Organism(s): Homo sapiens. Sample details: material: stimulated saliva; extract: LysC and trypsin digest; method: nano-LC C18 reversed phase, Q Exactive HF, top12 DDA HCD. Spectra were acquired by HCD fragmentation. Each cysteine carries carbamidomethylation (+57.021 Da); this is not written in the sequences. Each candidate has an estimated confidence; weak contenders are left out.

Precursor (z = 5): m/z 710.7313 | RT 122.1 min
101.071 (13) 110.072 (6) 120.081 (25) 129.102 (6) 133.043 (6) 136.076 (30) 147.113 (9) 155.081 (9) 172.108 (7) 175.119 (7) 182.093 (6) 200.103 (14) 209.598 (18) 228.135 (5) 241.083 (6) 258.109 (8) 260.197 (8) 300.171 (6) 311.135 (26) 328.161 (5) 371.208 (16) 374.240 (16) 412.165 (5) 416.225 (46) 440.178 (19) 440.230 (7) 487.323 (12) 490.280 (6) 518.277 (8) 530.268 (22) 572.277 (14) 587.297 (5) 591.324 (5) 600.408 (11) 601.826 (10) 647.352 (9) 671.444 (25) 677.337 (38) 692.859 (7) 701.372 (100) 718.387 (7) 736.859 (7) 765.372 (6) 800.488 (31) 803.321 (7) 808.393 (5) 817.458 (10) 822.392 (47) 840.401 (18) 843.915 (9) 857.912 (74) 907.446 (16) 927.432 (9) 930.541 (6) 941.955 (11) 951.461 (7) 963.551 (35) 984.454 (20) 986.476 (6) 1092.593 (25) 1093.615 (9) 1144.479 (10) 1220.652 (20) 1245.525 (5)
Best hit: RIYVDAVINHMCGNAVSAGTSSTCGSYFNPGSR isolated at M+1
ID confidence: fairly confident, 90%
Lower-ranked matches: -
Modifications: only the fixed ones
Formula: C148H230N46O50S3
Calculated monoisotopic mass: 3547.6031 Da
Matched intensity: 49%
Cleavages seen: 20 of 32
Stretches of unproven order: R1-D5, N9-H10, M11-C12, S17-A18, G19-S22, P30-S32
Fragment ions:
857.91  b15++
822.39  b14++
416.23  y4
677.34  y6
136.08  imm(Y)
120.08  imm(F)
530.27  y5
984.45  y9
840.40  y7
907.45  b16++
572.28  b15+++
200.10  y4-NH3++
941.96  b17-H2O++
1144.48  y10
817.46  b7
927.43  y8
155.08  internal-PG
647.35  b5
736.86  b12++
718.39  b6
175.12  y1
765.37  b13++
930.54  b8
110.07  imm(H)
133.04  imm(C(cam))
986.48  b18++
1245.53  y11
228.14  internal-IN
591.32  b10++